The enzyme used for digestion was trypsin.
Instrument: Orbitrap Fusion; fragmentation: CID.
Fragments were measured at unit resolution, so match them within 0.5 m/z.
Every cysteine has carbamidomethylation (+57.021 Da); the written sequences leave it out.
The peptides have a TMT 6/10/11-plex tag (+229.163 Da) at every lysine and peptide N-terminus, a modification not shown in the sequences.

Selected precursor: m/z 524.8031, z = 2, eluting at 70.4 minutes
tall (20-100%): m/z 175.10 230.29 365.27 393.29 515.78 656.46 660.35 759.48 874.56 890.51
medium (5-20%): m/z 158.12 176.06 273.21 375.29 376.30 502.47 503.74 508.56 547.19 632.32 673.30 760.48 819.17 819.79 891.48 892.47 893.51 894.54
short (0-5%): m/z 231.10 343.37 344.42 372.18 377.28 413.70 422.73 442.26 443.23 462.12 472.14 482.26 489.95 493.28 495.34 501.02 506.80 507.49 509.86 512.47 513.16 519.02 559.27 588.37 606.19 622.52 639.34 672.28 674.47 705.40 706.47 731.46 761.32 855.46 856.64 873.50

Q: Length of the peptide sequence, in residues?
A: Residues: 7.

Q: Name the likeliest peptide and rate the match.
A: YPGLVDR
Match confidence: 0.99

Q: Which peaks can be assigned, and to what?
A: y1 +R 175.10 | y4 +LVD 502.47 | y5 +G 559.27 | y6 +P 656.46 | b1 +Y 393.29 | b4 +PGL 660.35 | b5 +V 759.48 | b6 +D 874.56 | y1-NH3 158.12 | y2-NH3 273.21 | y3-NH3 372.18 | y6-NH3 639.34 | b6-H2O 856.64 | a1 365.27 | parent-H2O^2 515.78 | b5 isotope 760.48